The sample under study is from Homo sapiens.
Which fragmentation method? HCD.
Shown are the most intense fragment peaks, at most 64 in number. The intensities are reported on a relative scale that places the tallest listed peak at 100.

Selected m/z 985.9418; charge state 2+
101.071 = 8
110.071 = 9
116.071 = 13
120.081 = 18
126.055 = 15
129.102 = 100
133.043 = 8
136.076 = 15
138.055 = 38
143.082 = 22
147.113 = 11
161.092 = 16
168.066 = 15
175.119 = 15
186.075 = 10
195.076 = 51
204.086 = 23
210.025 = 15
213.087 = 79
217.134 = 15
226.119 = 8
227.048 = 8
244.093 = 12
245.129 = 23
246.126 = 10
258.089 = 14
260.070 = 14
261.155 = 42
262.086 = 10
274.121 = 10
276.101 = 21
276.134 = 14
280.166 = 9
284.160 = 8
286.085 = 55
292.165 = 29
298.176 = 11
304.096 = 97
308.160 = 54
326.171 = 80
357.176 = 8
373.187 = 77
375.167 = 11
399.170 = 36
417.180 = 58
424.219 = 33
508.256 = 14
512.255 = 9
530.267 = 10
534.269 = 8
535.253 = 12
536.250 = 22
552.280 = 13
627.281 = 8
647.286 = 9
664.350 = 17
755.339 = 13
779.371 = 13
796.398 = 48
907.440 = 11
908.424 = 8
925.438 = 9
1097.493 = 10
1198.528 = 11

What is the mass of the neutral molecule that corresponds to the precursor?
Taking the proton mass 1.00728 off the m/z and then multiplying by 2 gives 1969.869 Da.

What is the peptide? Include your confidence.
[Acetyl]-TC[Carbamidomethyl]LLNETGDEPFQYKN
Confidence in the match: 99%

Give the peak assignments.
261.155,y2
424.219,y3
552.280,y4
796.398,y6
925.438,y7
1097.493,y9
1198.528,y10
304.096,b2
417.180,b3
530.267,b4
534.269,y4-H2O
535.253,y4-NH3
779.371,y6-NH3
907.440,y7-H2O
908.424,y7-NH3
286.085,b2-H2O
399.170,b3-H2O
512.255,b4-H2O
627.281,b5-NH3
755.339,b6-H2O
116.071,a1
276.101,a2
357.176,int LNE
373.187,int PFQ
536.250,int PFQY
101.071,imm Q
120.081,imm F
133.043,imm C(cam)
136.076,imm Y

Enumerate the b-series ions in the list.
b2, b3 and b4.

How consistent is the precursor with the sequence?
Theory gives m/z 985.9437; the error is then -1.9 ppm.

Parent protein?
Glutamine synthetase (GLUL, P15104), residues 358 to 373.